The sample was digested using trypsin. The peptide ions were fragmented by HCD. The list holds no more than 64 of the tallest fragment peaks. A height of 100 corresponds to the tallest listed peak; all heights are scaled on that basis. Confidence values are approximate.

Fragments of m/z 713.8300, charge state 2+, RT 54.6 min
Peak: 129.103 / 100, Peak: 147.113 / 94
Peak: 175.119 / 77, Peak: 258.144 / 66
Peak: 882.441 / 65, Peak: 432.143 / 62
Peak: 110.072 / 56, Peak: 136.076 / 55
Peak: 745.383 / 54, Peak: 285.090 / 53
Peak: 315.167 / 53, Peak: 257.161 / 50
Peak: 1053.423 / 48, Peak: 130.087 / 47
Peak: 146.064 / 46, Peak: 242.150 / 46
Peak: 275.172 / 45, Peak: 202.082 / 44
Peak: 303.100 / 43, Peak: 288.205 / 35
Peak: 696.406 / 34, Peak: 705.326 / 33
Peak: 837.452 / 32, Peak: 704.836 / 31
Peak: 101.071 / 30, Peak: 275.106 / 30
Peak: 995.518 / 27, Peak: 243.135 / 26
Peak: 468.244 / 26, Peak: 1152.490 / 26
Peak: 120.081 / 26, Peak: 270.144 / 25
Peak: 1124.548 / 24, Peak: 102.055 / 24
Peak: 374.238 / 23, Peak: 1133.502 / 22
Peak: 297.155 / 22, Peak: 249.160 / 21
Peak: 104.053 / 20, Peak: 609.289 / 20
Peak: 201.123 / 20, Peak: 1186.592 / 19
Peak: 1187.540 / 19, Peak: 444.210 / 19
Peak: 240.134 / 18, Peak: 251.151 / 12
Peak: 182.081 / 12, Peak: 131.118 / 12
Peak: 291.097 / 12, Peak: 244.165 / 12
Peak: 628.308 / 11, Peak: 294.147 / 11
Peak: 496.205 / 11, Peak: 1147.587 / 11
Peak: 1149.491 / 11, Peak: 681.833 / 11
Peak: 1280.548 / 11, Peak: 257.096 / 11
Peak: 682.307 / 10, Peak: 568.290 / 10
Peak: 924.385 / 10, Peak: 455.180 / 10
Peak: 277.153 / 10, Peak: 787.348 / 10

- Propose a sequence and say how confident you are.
  [Acetyl]-MEELHNQEVQK (confidence 99%)

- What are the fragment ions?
  101.07 Q immonium, 102.06 E immonium, 104.05 M immonium, 110.07 H immonium, 129.10 y1-H2O, 130.09 y1-NH3, 146.06 a1, 147.11 y1, 243.14 int EL, 251.15 int LH, 257.16 y2-H2O, 258.14 y2-NH3, 275.11 a2, 275.17 y2, 285.09 b2-H2O, 303.10 b2, 374.24 y3, 432.14 b3, 704.84 p-H2O(2+), 705.33 p-NH3(2+), 745.38 y6, 882.44 y7, 924.39 b7, 995.52 y8, 1053.42 b8, 1124.55 y9, 1152.49 b9, 1280.55 b10

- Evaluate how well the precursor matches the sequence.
  The deviation from the calculated m/z of 713.8352 is -7.3 ppm.

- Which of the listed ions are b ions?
  b2, b3, b7, b8, b9 and b10.